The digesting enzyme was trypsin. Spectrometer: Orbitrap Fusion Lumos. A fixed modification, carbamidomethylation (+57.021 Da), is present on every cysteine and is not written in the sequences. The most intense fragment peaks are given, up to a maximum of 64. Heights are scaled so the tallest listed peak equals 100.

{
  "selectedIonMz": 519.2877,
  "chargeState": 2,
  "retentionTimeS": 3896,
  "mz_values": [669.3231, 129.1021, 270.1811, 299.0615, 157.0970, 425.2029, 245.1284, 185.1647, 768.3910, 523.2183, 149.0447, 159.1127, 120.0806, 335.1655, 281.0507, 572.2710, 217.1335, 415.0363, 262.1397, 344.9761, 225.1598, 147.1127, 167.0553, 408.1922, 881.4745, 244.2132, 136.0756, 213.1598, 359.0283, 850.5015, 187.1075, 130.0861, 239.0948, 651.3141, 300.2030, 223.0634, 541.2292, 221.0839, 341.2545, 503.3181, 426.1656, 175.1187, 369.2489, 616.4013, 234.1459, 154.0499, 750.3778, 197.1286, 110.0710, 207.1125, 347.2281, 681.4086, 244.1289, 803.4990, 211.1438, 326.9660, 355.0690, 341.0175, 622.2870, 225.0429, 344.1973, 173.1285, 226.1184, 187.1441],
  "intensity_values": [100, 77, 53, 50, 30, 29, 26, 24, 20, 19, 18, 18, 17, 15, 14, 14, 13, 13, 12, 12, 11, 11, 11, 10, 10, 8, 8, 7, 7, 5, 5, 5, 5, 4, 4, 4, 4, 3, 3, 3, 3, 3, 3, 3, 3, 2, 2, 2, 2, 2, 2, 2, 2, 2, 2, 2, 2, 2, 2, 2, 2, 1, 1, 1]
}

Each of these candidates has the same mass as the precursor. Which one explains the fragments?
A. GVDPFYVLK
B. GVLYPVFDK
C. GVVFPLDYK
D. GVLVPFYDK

Candidate D. Matched ions (b and y): 3 for A, 6 for B, 4 for C and 11 for D.

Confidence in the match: 0.99
Fragment matches: 669.3231 (y5), 129.1021 (a2), 270.1811 (b3), 157.0970 (b2), 425.2029 (y3), 245.1284 (internal-PF), 185.1647 (internal-VL-CO), 768.3910 (y6), 523.2183 (internal-PFYD), 120.0806 (immonium F), 335.1655 (y5(2+)), 572.2710 (y4), 217.1335 (internal-PF-CO), 262.1397 (y2), 147.1127 (y1), 408.1922 (internal-PFY), 881.4745 (y7), 136.0756 (immonium Y), 213.1598 (internal-VL), 130.0861 (y1-NH3), 651.3141 (y5-H2O), 341.2545 (a4), 426.1656 (internal-FYD), 369.2489 (b4), 750.3778 (y6-H2O), 197.1286 (internal-VP), 244.1289 (y2-H2O), 344.1973 (internal-VPF)